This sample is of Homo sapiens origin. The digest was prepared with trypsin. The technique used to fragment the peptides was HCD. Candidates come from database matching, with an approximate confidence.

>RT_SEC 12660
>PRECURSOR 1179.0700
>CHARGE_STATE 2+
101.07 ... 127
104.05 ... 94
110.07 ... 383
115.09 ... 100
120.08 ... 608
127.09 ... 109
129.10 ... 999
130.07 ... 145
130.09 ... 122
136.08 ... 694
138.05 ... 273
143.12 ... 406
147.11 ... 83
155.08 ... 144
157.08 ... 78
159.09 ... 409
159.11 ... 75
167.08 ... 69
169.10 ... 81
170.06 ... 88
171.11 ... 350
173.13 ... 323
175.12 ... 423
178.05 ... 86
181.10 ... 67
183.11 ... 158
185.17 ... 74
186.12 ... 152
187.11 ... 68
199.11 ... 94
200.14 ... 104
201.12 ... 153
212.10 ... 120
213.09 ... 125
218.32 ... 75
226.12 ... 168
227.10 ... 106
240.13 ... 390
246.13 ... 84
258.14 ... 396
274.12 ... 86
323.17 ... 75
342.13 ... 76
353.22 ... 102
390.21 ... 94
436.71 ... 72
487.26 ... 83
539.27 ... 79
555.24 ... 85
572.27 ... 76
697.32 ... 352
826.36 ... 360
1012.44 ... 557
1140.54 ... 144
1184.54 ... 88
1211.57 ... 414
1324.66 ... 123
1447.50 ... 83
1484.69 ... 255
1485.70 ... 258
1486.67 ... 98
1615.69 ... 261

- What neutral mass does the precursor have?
  That works out to 2356.125 Da: (m/z − 1.00728) × 2.

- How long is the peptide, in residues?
  A total of 20 residues.

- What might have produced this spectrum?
  1) GISLANWMC(cam)LAKWESGYNTR (confidence 90%)

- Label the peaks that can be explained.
  104.05 [immonium M], 136.08 [immonium Y], 143.12 [a2], 159.09 [immonium W], 171.11 [b2], 173.13 [internal IS-CO], 175.12 [y1], 183.11 [internal IS-H2O], 200.14 [internal AK], 201.12 [internal IS], 240.13 [b3-H2O], 246.13 [internal C(cam)L-CO], 258.14 [b3], 274.12 [internal C(cam)L], 353.22 [b4-H2O], 390.21 [y3], 697.32 [y6], 826.36 [y7], 1012.44 [y8], 1140.54 [y9], 1211.57 [y10], 1324.66 [y11], 1484.69 [y12], 1485.70 [y12 M+1]

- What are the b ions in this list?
  b2 and b3.

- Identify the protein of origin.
  Lysozyme C (LYZ, P61626), residues 40 to 59.

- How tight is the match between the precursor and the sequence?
  Referenced to the computed m/z of 1179.0619, the error is +6.9 ppm.

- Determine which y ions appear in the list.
  y1, y3, y6, y7, y8, y9, y10, y11 and y12.